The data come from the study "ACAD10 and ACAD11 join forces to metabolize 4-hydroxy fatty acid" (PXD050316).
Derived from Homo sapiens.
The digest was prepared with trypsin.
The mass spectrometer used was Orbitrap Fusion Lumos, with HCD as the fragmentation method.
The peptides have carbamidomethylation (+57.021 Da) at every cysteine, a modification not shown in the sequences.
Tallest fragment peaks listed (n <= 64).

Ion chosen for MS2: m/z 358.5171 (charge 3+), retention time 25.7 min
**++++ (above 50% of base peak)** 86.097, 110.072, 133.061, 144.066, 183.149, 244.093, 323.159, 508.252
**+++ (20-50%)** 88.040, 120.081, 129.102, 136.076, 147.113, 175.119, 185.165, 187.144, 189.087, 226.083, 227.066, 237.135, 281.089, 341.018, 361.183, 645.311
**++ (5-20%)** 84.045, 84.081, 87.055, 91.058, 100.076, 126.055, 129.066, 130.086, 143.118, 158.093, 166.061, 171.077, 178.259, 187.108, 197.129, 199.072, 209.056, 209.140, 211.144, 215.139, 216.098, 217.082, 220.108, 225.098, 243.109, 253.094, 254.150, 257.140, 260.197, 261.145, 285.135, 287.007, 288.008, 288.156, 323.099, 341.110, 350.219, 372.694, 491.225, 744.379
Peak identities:
m/z 175.119: y1 +R
m/z 361.183: y3 +GE
m/z 508.252: y4 +F
m/z 645.311: y5 +H
m/z 323.159: y5^2+
m/z 744.379: y6 +V
m/z 372.694: y6^2+
m/z 217.082: b2 +DT
m/z 158.093: y1-NH3
m/z 491.225: y4-NH3
m/z 199.072: b2-H2O
m/z 88.040: a1
m/z 189.087: a2
m/z 187.144: internal TI-CO
m/z 197.129: internal TI-H2O
m/z 209.140: internal VH-CO
m/z 215.139: internal TI
m/z 237.135: internal VH
m/z 257.140: internal HF-CO
m/z 285.135: internal HF
m/z 350.219: internal IVH
m/z 84.045: imm E-H2O
m/z 86.097: imm L/I
m/z 110.072: imm H
m/z 120.081: imm F
Candidate sequences:
- DTIVHFGER (near certain, 99%)
Modifications: none | Monoisotopic mass: 1072.5302 Da | Bond coverage: 6 of 8 | From protein: NAD-dependent protein deacetylase sirtuin-7 (SIRT7, Q9NRC8) | Position in protein: 234-242 | Taxon: Homo sapiens | Order not shown by the fragments: D1-T2, G7-E8